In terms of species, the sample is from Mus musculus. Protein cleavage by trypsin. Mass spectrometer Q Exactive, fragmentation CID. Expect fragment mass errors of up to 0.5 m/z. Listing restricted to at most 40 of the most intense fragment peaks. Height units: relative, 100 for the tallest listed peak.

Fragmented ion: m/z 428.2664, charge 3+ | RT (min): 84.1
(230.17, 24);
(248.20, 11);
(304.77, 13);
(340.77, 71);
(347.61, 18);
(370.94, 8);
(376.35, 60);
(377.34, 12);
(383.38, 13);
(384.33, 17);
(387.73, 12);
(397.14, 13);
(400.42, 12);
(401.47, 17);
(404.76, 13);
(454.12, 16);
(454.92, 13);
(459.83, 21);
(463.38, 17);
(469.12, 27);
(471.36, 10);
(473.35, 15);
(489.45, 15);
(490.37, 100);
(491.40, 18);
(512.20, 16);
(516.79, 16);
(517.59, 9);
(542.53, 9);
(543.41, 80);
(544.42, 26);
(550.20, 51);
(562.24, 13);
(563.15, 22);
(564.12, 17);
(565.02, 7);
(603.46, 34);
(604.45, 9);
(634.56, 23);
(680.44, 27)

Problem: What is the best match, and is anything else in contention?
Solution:
1. [+229.1629]-AVE[+14.0157]HINK[+229.1629]	probable, 90%

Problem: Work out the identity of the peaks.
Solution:
490.37,y2
543.41,b3
340.77,b4^2
376.35,y1
603.46,y3
680.44,b4
544.42,b3 iso1
491.40,y2 iso1
473.35,y2-NH3
377.34,y1 iso1
400.42,b2
604.45,y3 iso1
370.94,y4^2

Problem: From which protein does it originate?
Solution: Alpha-enolase (Eno1, P17182), residues 65 to 71 (not unique: other genes encoding it, 2).

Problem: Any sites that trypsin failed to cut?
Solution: No missed sites.

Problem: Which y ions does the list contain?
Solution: y1, y2, y3 and y4.